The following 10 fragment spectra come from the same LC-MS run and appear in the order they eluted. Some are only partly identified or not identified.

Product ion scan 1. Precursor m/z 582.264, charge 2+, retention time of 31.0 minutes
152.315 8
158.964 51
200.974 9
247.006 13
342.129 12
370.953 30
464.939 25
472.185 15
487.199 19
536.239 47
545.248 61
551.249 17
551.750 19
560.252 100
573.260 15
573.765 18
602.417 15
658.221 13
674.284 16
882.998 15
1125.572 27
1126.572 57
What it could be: no confident match

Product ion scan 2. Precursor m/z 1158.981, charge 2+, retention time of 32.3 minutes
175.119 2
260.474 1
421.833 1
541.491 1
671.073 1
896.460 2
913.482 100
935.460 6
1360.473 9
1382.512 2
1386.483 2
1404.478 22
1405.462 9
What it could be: unknown

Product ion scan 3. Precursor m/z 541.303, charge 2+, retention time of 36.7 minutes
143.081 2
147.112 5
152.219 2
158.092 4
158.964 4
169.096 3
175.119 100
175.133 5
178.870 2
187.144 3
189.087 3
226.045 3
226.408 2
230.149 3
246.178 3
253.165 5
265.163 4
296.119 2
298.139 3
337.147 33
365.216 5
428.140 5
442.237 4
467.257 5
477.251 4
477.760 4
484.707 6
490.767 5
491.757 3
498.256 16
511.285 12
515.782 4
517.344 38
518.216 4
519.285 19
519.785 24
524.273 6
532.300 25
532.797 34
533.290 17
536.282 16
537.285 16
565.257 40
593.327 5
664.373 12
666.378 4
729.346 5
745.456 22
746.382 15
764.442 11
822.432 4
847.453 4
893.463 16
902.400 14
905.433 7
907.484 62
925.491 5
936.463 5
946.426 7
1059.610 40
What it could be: not identified

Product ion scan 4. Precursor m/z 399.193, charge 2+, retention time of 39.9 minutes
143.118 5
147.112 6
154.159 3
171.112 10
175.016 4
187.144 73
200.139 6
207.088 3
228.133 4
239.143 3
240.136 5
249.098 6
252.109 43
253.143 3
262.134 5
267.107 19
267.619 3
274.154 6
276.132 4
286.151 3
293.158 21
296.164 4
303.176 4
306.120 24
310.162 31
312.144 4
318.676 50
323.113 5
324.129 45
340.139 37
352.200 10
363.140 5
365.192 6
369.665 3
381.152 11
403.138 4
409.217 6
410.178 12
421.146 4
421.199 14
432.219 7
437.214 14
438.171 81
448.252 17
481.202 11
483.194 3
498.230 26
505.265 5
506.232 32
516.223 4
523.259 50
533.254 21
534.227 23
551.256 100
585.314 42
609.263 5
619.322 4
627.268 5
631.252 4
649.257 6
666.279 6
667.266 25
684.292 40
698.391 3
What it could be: none found

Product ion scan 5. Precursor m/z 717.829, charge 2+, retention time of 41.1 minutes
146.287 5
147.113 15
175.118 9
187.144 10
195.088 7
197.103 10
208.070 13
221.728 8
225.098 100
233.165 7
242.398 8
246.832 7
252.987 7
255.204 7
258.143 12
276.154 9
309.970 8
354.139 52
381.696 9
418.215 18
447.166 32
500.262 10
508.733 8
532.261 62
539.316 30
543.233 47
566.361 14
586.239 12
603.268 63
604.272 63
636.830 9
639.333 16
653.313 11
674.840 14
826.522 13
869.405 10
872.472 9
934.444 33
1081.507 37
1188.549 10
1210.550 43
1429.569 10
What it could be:
1. SHEFTNSENLEK, probable, 90%
Backbone bonds with an ion: 5 of 11
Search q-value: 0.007
From protein: Protein mono-ADP-ribosyltransferase PARP12 (Parp12, A6IET7)
Matched peaks: y1+ 147.11, y2+ 276.15, y8+ 934.44, y9+ 1081.51, y10+ 1210.55, b2+ 225.10, b3+ 354.14, y2-H2O+ 258.14, y9-H2O++ 532.26, a2+ 197.10

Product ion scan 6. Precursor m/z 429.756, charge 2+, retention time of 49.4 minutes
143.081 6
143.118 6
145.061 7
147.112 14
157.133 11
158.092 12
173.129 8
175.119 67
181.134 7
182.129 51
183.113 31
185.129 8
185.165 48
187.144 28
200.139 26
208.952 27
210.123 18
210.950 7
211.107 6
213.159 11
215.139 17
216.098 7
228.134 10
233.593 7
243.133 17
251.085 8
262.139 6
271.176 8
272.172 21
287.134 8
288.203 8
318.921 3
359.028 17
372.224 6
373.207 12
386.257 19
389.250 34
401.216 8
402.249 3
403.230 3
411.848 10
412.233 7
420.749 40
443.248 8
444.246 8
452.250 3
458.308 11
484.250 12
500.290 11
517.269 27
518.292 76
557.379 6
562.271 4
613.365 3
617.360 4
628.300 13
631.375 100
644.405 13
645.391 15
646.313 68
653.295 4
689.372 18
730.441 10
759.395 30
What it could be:
1. QVIETIR, secure, 98%
Backbone bonds with an ion: 6 of 6
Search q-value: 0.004
From protein: Protein regulator of cytokinesis 1 (Prc1, A0A8I6APJ5)
Matched peaks: y1+ 175.12, y2+ 288.20, y3+ 389.25, y4+ 518.29, y5+ 631.38, y6+ 730.44, b2+ 228.13, y1-NH3+ 158.09, y2-NH3+ 271.18, y3-NH3+ 372.22, y5-H2O+ 613.37, b2-H2O+ 210.12, b2-NH3+ 211.11, b4-H2O+ 452.25, a2+ 200.14, prec-H2O++ 420.75, internal VIET 443.25
Another precursor seems to contribute: SGASVVAIR/2 at m/z 430.25, with b2+ 145.06, b3+ 216.10, y4+ 458.31, y5+ 557.38, y6+ 644.41

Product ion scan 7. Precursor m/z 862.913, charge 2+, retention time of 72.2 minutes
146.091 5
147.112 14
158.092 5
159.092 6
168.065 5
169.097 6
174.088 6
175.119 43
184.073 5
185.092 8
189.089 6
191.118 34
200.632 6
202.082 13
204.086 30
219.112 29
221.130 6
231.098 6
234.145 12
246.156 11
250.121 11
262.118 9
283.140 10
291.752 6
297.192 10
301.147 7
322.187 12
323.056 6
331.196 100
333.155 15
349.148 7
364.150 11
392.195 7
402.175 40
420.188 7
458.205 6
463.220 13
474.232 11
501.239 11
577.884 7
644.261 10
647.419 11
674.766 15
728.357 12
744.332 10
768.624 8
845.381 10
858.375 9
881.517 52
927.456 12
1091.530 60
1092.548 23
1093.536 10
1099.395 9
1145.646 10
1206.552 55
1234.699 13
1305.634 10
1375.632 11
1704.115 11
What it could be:
1. AFNSVDPTFDNSVPSK, probable, 95%
Backbone bonds with an ion: 8 of 15
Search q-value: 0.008
Matched peaks: y1+ 147.11, y2+ 234.15, y3+ 331.20, y10+ 1091.53, y11+ 1206.55, y12+ 1305.63, b2+ 219.11, b3+ 333.16, b4+ 420.19, y7-H2O+ 728.36, y13-NH3+ 1375.63, b4-H2O+ 402.18, b5-H2O+ 501.24, a2+ 191.12, internal NS-CO 174.09, internal NS-H2O 184.07, internal PS 185.09, internal NS 202.08, internal FN 262.12, internal NSV-H2O 283.14, internal NSV 301.15, internal FNS 349.15, internal TFD 364.15

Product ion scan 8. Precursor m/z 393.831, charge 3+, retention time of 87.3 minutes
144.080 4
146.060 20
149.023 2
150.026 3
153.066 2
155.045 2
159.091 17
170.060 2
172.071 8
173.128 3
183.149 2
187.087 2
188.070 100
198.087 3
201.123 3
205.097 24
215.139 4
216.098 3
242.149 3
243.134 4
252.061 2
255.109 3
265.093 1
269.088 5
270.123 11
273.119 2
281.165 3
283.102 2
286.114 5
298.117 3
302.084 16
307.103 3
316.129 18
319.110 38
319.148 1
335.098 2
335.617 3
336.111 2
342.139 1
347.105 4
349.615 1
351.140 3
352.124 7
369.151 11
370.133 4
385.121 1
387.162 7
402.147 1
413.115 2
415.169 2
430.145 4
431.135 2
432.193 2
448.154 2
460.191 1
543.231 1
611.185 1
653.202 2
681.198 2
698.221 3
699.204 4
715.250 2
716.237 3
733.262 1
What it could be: no confident match

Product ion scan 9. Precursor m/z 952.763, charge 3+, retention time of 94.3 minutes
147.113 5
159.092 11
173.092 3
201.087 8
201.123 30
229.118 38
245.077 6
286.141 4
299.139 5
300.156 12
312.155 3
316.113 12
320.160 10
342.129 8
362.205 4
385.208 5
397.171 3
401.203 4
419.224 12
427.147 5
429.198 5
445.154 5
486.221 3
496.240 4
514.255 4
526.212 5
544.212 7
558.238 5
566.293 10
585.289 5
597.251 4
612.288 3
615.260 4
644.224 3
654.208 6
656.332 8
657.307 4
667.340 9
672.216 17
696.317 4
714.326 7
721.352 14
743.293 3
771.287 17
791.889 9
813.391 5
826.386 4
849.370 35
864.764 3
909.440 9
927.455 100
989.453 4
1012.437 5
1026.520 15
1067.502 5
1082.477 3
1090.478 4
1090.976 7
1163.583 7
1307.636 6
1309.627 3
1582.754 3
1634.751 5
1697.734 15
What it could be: no reliable match

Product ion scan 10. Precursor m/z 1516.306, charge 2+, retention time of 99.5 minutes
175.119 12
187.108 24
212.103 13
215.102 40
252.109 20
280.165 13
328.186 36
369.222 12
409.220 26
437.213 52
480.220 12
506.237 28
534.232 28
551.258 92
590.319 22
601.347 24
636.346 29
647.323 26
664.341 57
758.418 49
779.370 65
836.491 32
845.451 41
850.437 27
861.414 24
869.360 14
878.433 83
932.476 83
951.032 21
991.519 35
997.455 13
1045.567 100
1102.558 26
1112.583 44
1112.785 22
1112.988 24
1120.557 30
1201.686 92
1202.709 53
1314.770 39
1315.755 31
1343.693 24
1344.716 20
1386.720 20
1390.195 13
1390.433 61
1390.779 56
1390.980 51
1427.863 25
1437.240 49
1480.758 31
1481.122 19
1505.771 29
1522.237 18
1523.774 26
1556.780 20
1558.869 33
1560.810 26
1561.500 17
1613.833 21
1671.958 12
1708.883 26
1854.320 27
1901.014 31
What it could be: no reliable match

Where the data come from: In terms of species, the sample is from Rattus norvegicus. Proteins were cut into peptides with trypsin. Setup: Q Exactive, HCD.